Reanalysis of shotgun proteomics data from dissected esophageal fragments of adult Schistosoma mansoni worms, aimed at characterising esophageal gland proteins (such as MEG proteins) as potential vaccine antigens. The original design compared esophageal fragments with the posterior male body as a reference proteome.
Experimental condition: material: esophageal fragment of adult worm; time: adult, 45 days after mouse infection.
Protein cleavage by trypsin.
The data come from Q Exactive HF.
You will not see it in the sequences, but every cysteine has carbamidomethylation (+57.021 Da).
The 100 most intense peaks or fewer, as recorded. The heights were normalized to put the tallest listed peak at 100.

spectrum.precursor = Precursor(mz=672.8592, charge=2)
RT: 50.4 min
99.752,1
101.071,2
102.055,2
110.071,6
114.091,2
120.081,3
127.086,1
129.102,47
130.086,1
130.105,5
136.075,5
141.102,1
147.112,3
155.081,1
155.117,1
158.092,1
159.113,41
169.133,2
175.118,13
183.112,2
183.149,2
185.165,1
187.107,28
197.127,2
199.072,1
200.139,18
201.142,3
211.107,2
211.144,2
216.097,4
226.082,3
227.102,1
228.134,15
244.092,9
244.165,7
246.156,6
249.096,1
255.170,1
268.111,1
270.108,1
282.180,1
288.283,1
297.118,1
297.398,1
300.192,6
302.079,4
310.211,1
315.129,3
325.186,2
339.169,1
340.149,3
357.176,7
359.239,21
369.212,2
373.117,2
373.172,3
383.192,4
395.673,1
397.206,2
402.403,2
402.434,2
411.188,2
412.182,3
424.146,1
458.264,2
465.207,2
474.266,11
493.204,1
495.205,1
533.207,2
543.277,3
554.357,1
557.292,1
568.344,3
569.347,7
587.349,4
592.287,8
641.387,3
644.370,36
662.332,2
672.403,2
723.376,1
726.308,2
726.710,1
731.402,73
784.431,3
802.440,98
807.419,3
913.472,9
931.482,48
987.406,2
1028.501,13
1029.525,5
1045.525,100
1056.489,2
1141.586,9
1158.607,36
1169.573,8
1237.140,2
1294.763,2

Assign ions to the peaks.
175.118 y1, 246.156 y2, 359.239 y3, 474.266 y4, 587.349 y5, 644.370 y6, 731.402 y7, 802.440 y8, 931.482 y9, 1045.525 y10, 1158.607 y11, 187.107 b2, 300.192 b3, 543.277 b5, 158.092 y1-17, 784.431 y8-18, 913.472 y9-18, 1028.501 y10-17, 1141.586 y11-17, 282.180 b3-18, 397.206 b4-17, 159.113 a2, 200.139 int(IN-28), 216.097 int(ASG), 226.082 int(NE-18), 228.134 int(IN), 244.092 int(NE), 297.118 int(NEA-18), 315.129 int(NEA), 357.176 int(INE), 373.172 int(SGLD), 102.055 Imm-E, 201.142 int(IN-28)+i

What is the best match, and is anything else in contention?
SVINEASGLDIAR - near certain

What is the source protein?
Family M13 non-peptidase homologue (M13 family) (A0A3Q0KBE3), residues 770 to 782.